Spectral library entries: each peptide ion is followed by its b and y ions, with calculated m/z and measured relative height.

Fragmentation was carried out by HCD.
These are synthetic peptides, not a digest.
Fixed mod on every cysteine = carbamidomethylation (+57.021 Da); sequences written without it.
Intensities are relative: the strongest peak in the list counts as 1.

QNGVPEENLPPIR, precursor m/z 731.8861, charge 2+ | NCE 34
175.119 = 0.18 y1+ | 243.109 = 0.15 b2+ | 288.203 = 0.34 y2+ | 300.130 = 0.17 b3+ | 385.256 = 0.02 y3+ | 399.199 = 0.07 b4+ | 482.309 = 0.21 y4+ | 532.790 = 0.04 y9++ |
595.393 = 0.03 y5+ | 709.436 = 0.04 y6+ | 838.478 = 0.09 y7+ | 967.521 = 0.05 y8+ | 1064.573 = 1.00 y9+ | 1163.642 = 0.03 y10+ | 1220.663 = 0.12 y11+

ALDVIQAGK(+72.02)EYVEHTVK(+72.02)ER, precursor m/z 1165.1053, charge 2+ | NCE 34
175.119 = 0.34 y1+ | 185.128 = 0.19 b2+ | 300.155 = 1.00 b3+ | 304.162 = 0.05 y2+ | 399.224 = 0.68 b4+ | 504.278 = 0.16 y3+ | 512.308 = 0.13 b5+ | 603.346 = 0.06 y4+ |
640.366 = 0.04 b6+ | 704.394 = 0.18 y5+ | 711.404 = 0.11 b7+ | 809.907 = 0.06 y12++ | 841.453 = 0.34 y6+ | 845.426 = 0.08 y13++ | 909.455 = 0.09 y14++ | 965.997 = 0.05 y15++ |
970.495 = 0.30 y7+ | 1069.564 = 0.22 y8+ | 1232.627 = 0.37 y9+ | 1361.670 = 0.47 y10+ | 1561.786 = 0.17 y11+ | 1618.807 = 0.64 y12+ | 1689.844 = 0.49 y13+ | 1817.903 = 0.30 y14+ |
1930.987 = 0.09 y15+

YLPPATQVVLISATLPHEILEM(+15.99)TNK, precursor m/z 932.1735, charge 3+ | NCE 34
147.113 = 0.19 y1+ | 181.605 = 0.12 y3++ | 261.156 = 0.19 y2+ | 277.155 = 0.23 b2+ | 362.203 = 0.15 y3+ | 509.239 = 0.14 y4+ | 565.779 = 0.16 y9++ | 614.306 = 0.62 y10++ |
638.281 = 0.14 y5+ | 670.848 = 0.05 y11++ | 721.371 = 0.03 y12++ | 751.365 = 0.20 y6+ | 864.450 = 0.20 y7+ | 913.490 = 0.06 y16++ | 963.024 = 0.03 y17++ | 969.540 = 0.03 b9+ |
993.492 = 0.33 y8+ | 1130.551 = 0.18 y9+ | 1227.604 = 1.00 y10+ | 1259.683 = 0.13 y23++ | 1340.688 = 0.06 y11+ | 1441.736 = 0.07 y12+ | 1512.773 = 0.03 y13+ | 1599.805 = 0.16 y14+ |
1712.889 = 0.06 y15+ | 1825.973 = 0.05 y16+ | 1925.041 = 0.04 y17+